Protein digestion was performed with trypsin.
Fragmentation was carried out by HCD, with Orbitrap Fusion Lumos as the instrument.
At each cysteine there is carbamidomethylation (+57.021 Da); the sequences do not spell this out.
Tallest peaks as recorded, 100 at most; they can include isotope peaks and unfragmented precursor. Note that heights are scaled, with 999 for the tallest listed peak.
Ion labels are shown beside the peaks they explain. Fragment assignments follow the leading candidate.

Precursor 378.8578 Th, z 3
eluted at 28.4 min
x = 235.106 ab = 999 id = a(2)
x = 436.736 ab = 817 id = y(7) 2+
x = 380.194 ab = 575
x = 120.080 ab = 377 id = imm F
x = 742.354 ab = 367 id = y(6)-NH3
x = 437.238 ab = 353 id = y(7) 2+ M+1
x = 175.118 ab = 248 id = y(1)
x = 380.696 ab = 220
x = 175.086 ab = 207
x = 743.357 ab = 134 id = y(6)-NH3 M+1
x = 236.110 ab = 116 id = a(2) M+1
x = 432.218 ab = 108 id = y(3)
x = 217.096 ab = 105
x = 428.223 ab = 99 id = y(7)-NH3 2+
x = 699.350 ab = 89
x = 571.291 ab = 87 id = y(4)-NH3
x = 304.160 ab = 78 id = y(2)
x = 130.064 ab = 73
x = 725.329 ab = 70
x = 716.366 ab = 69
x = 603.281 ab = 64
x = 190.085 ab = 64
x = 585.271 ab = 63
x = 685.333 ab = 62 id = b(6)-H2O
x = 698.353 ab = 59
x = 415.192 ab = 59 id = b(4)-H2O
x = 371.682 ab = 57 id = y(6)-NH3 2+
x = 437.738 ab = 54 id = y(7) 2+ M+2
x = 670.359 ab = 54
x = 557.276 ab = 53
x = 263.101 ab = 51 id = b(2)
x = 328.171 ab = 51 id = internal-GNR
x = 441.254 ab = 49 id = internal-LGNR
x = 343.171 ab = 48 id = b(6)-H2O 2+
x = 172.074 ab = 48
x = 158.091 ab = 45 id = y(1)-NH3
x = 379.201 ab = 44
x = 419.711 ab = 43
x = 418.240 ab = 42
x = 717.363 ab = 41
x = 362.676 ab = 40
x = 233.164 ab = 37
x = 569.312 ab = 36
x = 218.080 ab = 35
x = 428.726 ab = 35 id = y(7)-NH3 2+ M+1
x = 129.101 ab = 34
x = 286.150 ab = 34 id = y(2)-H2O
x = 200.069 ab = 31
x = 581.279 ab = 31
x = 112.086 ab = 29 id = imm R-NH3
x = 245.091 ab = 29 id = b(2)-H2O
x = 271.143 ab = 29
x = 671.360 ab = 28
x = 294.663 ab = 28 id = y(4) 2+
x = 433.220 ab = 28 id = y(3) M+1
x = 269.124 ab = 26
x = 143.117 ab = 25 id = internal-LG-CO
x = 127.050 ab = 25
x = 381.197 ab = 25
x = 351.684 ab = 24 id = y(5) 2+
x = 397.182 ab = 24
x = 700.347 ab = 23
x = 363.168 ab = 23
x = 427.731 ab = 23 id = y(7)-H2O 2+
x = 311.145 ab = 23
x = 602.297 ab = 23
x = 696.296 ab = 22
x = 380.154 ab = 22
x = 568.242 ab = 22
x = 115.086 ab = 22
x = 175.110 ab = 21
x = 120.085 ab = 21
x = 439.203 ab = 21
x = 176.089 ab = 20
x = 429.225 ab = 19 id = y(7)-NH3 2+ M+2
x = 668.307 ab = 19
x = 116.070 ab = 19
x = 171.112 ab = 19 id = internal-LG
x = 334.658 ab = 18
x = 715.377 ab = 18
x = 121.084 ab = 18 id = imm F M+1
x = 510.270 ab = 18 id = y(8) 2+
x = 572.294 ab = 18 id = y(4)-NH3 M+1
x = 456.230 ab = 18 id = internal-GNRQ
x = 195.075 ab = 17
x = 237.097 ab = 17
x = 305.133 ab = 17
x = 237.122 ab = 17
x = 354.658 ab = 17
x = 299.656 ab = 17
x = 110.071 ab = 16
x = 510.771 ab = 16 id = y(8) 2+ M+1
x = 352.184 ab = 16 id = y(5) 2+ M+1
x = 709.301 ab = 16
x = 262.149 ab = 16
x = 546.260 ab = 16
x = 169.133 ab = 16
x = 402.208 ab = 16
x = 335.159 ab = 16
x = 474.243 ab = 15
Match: DFLGNRQER
Match confidence: confident
Modified residues: none | Formula: C47H75N17O16 | Backbone bonds with an ion: 7 of 8 | Precursor neutral mass: 1133.552 Da